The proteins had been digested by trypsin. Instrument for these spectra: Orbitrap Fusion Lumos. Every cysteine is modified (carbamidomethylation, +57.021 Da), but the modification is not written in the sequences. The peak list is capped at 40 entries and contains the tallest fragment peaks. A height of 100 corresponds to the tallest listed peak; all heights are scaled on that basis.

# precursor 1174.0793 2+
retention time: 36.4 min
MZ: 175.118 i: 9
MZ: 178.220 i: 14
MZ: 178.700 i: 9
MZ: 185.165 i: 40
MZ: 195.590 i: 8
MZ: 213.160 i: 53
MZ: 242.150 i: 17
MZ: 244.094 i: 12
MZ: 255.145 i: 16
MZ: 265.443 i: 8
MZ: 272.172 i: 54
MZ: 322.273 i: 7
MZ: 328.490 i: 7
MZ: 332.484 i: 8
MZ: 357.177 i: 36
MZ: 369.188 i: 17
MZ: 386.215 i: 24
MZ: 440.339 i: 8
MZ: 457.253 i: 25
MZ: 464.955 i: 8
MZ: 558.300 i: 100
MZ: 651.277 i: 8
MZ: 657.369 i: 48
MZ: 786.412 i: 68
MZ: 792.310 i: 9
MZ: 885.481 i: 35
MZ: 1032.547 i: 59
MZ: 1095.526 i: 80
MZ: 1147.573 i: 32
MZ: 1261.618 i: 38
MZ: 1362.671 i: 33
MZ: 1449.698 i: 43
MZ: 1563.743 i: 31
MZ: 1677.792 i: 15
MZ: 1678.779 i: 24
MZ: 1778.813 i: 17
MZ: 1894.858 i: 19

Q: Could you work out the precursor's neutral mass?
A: A neutral mass of 2346.144 Da follows from (m/z − 1.00728) × 2.

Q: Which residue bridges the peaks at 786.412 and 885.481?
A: Peak-to-peak difference 99.069; matches valine (V), residue mass 99.068.

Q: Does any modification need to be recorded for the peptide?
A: No.

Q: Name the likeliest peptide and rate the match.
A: IVLQDTNNSTNDFVEVTANPR
Conf.: confident, 99%

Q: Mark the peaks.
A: 558.300 -> y5+; 786.412 -> y7+; 1032.547 -> y9+; 272.172 -> y2+; 213.160 -> b2+; 657.369 -> y6+; 1449.698 -> y13+; 185.165 -> a2+; 1261.618 -> y11+; 357.177 -> int. LQD; 885.481 -> y8+; 1362.671 -> y12+; 1147.573 -> y10+; 1563.743 -> y14+; 457.253 -> y4+; 386.215 -> y3+; 369.188 -> y3-NH3+; 242.150 -> int. LQ; 255.145 -> y2-NH3+; 1677.792 -> y15+; 244.094 -> int. QD; 175.118 -> y1+

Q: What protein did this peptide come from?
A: Hypothetical lipoprotein (Fjoh_0764, A5FLX3), residues 413 to 433.

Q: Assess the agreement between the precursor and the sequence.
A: That is an error of -0.5 ppm, since the calculated m/z is 1174.0799.